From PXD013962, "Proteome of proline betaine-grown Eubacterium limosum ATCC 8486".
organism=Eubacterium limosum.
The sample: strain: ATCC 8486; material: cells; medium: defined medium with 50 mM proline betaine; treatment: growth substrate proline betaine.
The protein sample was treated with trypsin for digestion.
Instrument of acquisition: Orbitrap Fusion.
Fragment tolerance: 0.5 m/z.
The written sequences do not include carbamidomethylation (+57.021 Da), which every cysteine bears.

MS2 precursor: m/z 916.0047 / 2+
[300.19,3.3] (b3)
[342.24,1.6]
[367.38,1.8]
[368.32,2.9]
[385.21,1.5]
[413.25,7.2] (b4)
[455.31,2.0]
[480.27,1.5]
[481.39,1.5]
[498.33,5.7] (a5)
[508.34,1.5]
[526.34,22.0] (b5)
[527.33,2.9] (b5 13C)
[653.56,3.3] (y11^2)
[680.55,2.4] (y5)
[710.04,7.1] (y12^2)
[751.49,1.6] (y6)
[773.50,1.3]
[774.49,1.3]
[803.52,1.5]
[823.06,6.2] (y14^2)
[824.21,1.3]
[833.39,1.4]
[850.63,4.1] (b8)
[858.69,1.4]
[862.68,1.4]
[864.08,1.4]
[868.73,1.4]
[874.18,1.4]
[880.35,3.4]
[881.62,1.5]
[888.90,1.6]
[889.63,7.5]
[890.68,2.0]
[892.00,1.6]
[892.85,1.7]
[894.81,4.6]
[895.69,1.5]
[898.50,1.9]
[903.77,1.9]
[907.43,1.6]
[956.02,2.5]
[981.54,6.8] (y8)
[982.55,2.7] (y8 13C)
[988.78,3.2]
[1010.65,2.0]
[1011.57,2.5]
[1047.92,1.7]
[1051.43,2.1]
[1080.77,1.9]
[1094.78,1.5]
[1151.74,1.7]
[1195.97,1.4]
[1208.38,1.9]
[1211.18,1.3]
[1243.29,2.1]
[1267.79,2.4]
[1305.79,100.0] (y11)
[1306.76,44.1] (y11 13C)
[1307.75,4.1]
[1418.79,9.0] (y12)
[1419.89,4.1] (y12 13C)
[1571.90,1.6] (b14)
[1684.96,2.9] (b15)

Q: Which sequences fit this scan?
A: ADLLLPNITEACFLLK
Assignment confidence: high

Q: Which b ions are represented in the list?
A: b3, b4, b5, b8, b14 and b15.